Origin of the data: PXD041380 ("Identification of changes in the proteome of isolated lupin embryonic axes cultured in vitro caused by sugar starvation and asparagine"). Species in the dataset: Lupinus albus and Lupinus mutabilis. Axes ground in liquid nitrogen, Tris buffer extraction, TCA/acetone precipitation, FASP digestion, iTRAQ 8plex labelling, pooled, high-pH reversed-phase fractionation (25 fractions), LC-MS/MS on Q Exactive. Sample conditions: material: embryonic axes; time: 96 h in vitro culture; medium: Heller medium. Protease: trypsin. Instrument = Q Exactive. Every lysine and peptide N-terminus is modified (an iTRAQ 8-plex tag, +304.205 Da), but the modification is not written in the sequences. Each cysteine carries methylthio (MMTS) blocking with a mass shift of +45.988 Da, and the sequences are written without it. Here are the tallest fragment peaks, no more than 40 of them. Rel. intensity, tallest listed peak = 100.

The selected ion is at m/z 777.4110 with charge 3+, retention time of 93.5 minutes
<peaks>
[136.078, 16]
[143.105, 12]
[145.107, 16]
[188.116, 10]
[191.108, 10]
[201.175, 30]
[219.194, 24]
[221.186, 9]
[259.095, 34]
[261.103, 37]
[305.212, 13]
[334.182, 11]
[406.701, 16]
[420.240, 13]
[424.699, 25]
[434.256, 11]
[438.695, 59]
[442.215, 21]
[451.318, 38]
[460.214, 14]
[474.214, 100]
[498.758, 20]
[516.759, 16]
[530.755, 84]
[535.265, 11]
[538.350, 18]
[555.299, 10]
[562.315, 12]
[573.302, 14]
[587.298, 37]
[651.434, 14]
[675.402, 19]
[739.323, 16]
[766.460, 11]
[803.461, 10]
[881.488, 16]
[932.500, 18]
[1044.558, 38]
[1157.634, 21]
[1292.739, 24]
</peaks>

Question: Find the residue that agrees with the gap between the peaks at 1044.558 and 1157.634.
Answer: The residue mass of leucine or isoleucine (L/I) is 113.084, which matches the gap of 113.076.

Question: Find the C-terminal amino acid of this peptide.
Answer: Lysine, i.e. K.

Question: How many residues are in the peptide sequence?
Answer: Length: 15 residues.

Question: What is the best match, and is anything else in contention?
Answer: DN[Deamidated]GM[Oxidation]HALIIYDDLSK, probability 0.99

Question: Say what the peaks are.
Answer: {"136.078": "Y immonium", "305.212": "whole tag", "420.240": "b1", "438.695": "b5²⁺", "451.318": "y1", "474.214": "b6²⁺", "530.755": "b7²⁺", "535.265": "b2", "538.350": "y2", "587.298": "b8²⁺", "651.434": "y3", "739.323": "b4", "766.460": "y4", "881.488": "y5", "1044.558": "y6", "1157.634": "y7"}

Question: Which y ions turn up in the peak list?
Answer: y1, y2, y3, y4, y5, y6 and y7.

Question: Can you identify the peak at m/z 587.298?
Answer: What appears at m/z 587.298 is b8²⁺, namely the first 8 residues (DNGMHALI), charge 2+.

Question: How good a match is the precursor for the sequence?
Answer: The m/z should be 777.4101 in theory, so the error is +1.1 ppm.